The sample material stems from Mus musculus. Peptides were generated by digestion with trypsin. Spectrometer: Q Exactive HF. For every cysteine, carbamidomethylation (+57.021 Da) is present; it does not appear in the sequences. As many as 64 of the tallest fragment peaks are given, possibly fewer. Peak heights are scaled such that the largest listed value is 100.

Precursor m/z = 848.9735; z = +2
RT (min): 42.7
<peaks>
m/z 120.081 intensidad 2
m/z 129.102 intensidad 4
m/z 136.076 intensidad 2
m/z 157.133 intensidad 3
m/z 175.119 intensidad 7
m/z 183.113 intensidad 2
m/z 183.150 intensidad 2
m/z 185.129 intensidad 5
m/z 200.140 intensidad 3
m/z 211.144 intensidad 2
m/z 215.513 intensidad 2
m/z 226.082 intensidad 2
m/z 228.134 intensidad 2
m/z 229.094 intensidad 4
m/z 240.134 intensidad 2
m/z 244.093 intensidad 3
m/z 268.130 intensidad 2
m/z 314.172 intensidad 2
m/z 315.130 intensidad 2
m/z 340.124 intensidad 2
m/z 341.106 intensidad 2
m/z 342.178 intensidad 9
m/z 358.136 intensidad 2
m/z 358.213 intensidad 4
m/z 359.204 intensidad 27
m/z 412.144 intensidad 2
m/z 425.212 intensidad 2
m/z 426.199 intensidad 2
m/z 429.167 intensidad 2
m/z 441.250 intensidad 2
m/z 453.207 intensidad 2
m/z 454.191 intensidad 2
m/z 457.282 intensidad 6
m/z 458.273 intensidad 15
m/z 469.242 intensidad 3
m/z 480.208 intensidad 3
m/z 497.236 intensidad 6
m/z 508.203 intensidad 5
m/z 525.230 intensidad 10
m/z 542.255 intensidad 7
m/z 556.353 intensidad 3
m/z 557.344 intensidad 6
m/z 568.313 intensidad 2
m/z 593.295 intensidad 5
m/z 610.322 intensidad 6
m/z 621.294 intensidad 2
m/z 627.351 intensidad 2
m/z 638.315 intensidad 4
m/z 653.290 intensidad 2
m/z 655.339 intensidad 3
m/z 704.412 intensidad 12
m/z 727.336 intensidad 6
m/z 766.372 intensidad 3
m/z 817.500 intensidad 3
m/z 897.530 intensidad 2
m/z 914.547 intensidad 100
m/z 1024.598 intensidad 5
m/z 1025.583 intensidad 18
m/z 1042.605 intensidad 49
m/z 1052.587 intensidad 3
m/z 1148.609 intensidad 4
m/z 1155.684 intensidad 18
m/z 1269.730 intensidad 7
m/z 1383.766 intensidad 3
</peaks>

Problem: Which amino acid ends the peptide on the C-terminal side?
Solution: R, that is, arginine.

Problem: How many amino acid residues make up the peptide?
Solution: Its length is 15 residues.

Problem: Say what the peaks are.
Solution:
Imm-F	120.081
a2	157.133
y1	175.119
int(PI-CO)	183.150
b2	185.129
int(NI-CO)	200.140
int(PI)	211.144
int(EN-H2O)	226.082
int(NI)	228.134
int(NN)	229.094
int(EN)	244.093
b3	314.172
int(AEN)	315.130
int(ENN-H2O)	340.124
y3-NH3	342.178
int(ENN)	358.136
int(PIF)	358.213
y3	359.204
y4-NH3	441.250
int(PIFV)	457.282
y4	458.273
b5-NH3	525.230
b5	542.255
int(PIFVV)	556.353
y5	557.344
a6	627.351
b6-NH3	638.315
b6	655.339
y6	704.412
b7-NH3	766.372
y7	817.500
y8-NH3	897.530
y8	914.547
y9-H2O	1024.598
y9-NH3	1025.583
y9	1042.605
y10	1155.684
y11	1269.730
y12	1383.766

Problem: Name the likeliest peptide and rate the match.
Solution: LAENNIQPIFVVPSR
How sure: confident

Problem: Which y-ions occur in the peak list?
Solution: y1, y3, y4, y5, y6, y7, y8, y9, y10, y11 and y12.